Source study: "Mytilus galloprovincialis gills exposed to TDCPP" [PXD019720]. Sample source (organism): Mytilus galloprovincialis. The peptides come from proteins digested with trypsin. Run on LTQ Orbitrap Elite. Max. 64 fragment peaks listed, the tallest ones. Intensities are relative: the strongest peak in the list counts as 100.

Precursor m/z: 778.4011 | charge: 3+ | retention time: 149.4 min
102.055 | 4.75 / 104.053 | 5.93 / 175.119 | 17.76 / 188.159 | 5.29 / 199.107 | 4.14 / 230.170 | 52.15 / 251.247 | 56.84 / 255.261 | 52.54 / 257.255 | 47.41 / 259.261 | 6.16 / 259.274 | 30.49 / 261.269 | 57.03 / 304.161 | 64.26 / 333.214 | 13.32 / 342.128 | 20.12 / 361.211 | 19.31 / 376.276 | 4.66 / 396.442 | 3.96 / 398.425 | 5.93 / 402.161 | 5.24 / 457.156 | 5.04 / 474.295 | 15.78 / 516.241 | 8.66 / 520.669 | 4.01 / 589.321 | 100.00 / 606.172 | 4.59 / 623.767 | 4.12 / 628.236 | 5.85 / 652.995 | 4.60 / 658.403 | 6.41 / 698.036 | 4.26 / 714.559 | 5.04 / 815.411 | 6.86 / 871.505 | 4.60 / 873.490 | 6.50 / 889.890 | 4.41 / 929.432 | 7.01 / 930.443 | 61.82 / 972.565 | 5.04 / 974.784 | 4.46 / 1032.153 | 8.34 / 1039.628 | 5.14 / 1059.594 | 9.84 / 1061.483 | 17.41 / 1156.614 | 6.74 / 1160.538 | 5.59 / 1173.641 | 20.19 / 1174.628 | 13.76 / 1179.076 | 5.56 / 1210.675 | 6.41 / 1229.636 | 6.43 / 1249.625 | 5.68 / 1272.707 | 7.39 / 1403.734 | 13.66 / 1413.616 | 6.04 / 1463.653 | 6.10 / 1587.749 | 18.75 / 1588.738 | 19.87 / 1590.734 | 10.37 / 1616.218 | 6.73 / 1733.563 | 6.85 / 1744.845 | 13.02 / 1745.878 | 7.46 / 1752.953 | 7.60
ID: [+229.1629]-MLDPEDMVNSVK[+229.1629]PDER 0.99
Modifications: a TMT 6/10/11-plex tag on the N-terminus and a TMT 6/10/11-plex tag on K12
Formula: C93[13C]8H167N23[15N]2O33S2
Monoisotopic mass: 2332.1809 Da
Share of listed intensity explained: 49%
Backbone bonds with an ion: 13 of 15
Protein's organism: Mytilus galloprovincialis
Order not fixed by the main ion series: P4-E5, P13-D14
Ions assigned:
b3	589.321
y2	304.161
b6	930.443
intact tag	230.170
y8	1173.641
int DPE	342.128
b1	361.211
y1	175.119
b7	1061.483
b2	474.295
a1	333.214
y7	1059.594
y4	516.241
y9	1272.707
b5	815.411
y8-NH3	1156.614
y5	873.490
int NSVK[+229.1629]	658.403
immonium M	104.053
y3-NH3	402.161
int DPED	457.156
y6	972.565
immonium E	102.055